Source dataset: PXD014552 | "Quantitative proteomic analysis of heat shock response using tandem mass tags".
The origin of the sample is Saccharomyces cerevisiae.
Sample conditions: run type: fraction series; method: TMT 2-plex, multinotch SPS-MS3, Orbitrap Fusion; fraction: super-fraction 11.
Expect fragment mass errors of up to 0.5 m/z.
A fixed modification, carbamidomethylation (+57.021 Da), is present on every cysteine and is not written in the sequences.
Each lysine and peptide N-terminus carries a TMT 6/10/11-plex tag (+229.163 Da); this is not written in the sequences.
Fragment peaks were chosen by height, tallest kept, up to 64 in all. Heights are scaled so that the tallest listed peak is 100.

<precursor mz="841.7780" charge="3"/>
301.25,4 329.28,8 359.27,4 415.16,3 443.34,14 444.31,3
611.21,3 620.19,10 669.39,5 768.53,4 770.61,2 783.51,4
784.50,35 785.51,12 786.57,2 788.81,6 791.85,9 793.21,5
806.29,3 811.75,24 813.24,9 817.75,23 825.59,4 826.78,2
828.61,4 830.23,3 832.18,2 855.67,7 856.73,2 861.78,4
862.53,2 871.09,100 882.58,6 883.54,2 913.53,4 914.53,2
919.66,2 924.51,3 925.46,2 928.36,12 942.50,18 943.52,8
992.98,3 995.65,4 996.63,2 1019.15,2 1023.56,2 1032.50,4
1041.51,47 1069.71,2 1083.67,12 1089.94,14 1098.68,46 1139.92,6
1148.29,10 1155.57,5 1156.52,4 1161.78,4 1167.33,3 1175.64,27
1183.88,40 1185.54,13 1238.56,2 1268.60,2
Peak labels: 301.25 (a1), 329.28 (b1), 359.27 (y3), 443.34 (b2), 444.31 (b2 isotope), 620.19 (b10²⁺), 669.39 (b4), 784.50 (b5), 785.51 (b5 isotope), 791.85 (y14²⁺), 813.24 (b13²⁺), 828.61 (y7), 882.58 (y8-NH3), 883.54 (y8-NH3 isotope), 924.51 (b7-H2O), 928.36 (y17²⁺), 942.50 (b7), 943.52 (b7 isotope), 995.65 (y9-NH3), 996.63 (y9-NH3 isotope), 1041.51 (y19²⁺), 1238.56 (b10)
Top hit: VNPEDASPQAICLAPSRELAR (99%)
Elemental formula: C104[13C]4H180N31[15N]O35S
Bond coverage: 9 of 20
Organism: Saccharomyces cerevisiae
Measured neutral mass: 2522.312 Da